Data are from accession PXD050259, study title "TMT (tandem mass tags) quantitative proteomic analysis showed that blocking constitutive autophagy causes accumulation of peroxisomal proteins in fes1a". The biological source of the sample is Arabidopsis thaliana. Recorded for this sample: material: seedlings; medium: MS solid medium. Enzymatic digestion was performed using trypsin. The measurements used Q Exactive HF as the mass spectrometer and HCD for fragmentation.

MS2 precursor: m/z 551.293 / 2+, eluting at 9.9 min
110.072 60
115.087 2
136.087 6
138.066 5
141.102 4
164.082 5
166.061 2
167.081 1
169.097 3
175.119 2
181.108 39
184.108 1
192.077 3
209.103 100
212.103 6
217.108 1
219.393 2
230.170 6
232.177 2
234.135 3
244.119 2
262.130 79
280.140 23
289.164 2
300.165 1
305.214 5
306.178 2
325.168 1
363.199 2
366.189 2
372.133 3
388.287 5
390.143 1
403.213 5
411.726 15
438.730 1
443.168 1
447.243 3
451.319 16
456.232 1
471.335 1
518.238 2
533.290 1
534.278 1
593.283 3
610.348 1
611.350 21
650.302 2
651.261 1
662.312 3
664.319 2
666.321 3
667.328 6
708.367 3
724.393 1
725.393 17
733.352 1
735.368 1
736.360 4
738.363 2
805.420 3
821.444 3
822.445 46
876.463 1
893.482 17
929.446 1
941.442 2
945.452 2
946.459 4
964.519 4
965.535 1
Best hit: HAAPNC[+57.0215]K[+304.2071] (confidence 99%)
Calculated monoisotopic mass: 1100.5722 Da; Bond coverage: 6 of 6; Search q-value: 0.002; Measured neutral mass: 1100.571 Da; Order not fixed by the main ion series: none
Assignments: 110.07 (H immonium), 141.10 (int AP-CO), 169.10 (int AP), 181.11 (a2), 184.11 (int PN-CO), 209.10 (b2), 212.10 (int PN), 262.13 (b3-H2O), 280.14 (b3), 305.21 (whole tag), 372.13 (int PNC[+57.0215]), 403.21 (y4-NH3^2), 411.73 (y4^2), 438.73 (y5-NH3^2), 443.17 (int APNC[+57.0215]), 447.24 (y5^2), 451.32 (y1), 611.35 (y2), 651.26 (b6), 708.37 (y3-NH3), 725.39 (y3), 805.42 (y4-NH3), 822.45 (y4), 876.46 (y5-NH3), 893.48 (y5), 964.52 (y6)